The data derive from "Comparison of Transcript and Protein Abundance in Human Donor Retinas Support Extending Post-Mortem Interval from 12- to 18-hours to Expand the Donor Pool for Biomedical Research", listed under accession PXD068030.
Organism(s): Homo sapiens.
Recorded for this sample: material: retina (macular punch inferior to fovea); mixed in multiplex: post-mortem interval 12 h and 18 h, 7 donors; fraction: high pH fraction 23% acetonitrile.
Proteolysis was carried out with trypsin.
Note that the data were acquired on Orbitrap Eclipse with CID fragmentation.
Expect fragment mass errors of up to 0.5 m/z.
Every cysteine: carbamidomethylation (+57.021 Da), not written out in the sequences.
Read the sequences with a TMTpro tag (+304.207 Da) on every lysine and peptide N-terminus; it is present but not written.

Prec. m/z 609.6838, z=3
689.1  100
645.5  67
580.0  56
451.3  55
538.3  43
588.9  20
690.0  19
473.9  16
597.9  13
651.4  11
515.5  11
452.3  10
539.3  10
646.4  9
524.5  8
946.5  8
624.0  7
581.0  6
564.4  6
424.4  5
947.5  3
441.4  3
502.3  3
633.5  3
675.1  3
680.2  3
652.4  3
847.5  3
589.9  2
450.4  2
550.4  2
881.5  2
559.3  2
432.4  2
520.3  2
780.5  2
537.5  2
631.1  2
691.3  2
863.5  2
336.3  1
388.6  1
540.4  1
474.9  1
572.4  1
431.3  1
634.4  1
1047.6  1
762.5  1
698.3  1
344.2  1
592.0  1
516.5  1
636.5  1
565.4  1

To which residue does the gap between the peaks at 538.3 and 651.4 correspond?
A gap of 113.1 fits leucine or isoleucine (L/I), residue mass 113.1.

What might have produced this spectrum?
DLQDAVTELSK
P(correct): 0.99
Alternative assignments: none in contention

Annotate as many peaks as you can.
424.4 = b5++ | 432.4 = y5-H2O++ | 441.4 = y5++ | 451.3 = y1 | 452.3 = y1 isotope | 473.9 = b6++ | 515.5 = b7-H2O++ or b2-H2O | 524.5 = b7++ | 538.3 = y2 | 539.3 = y2 isotope | 580.0 = b8-H2O++ | 588.9 = b8++ | 645.5 = b9++ | 651.4 = y3 | 652.4 = y3 isotope | 689.1 = b10++ | 847.5 = b5 | 881.5 = y5 | 946.5 = b6 | 947.5 = b6 isotope

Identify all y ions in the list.
y1, y2, y3 and y5.

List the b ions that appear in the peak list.
b5, b6, b7, b8, b9 and b10.

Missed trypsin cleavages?
No.